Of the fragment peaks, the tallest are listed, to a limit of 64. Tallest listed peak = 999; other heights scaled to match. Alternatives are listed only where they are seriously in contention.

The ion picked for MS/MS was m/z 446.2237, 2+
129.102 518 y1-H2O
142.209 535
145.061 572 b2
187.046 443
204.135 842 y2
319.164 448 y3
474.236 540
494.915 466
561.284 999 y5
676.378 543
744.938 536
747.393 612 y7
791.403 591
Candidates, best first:
1. SGSVEIDGK [almost certain]
Chemical formula: C36H62N10O16 | Calculated monoisotopic mass: 890.4345 Da | Error: -1.9 ppm | Explained intensity: 52% | Bonds covered: 4 of 8 | Protein's organism: Eubacterium maltosivorans | Precursor neutral mass: 890.433 Da

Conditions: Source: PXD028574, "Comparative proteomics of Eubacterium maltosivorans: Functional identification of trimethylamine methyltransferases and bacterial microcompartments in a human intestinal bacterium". The sample originates from Eubacterium maltosivorans. Recorded for this sample: material: cells; medium: basal medium with 2.5 g/L peptone and 2.5 g/L yeast extract; time: late exponential phase. The proteins were cleaved with trypsin. The instrument in this experiment was Orbitrap Exploris 480; ions were fragmented by HCD.